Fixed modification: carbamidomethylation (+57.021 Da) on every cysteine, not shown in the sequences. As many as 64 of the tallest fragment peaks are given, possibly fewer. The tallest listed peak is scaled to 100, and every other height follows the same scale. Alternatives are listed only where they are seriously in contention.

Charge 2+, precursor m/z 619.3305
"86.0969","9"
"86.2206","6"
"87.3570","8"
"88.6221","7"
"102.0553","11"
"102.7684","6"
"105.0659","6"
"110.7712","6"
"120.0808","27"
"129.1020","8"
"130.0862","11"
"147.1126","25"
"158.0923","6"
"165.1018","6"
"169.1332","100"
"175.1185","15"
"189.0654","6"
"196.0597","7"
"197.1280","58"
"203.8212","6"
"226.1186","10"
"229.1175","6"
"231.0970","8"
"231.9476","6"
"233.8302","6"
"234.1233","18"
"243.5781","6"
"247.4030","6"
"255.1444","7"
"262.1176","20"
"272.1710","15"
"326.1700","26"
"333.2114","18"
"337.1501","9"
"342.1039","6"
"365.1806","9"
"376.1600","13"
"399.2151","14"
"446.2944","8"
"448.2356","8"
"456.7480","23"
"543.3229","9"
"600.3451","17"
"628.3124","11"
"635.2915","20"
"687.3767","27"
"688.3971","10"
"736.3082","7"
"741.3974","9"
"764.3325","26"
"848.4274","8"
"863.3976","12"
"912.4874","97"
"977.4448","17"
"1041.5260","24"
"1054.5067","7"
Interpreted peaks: immonium L/I at 86.0969, immonium E at 102.0553, y1-NH3+ at 158.0923, a2+ at 169.1332, y1+ at 175.1185, b2+ at 197.1280, internal-PQ at 226.1186, internal-VE at 229.1175, y2-NH3+ at 255.1444, y2+ at 272.1710, b3+ at 326.1700, y8-H2O++ at 399.2151, y9-NH3++ at 448.2356, y9++ at 456.7480, y5+ at 543.3229, y6+ at 600.3451, y7+ at 687.3767, y9+ at 912.4874, y10+ at 1041.5260
Sequence: PVEPQSGTGLPR
Confidence: very high
Close rivals: none close
Modified residues: none
Chemical formula: C53H88N16O18
Theoretical neutral mass: 1236.6463 Da
Precursor mass error: +0.2 ppm
Share of listed intensity explained: 55%
Bond coverage: 7 of 11
Source protein: Mitochondrial import receptor subunit TOM70 (TOMM70, A0A671WCC5)
Taxon: Sparus aurata
Order not shown by the fragments: P1-V2, P4-Q5, T8-L10

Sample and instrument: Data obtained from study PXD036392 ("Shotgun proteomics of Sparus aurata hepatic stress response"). The sample material stems from Sparus aurata. The sample: material: liver; trial: net handling; time: 45 days. Digestion of the proteins employed trypsin. MS used: Q Exactive.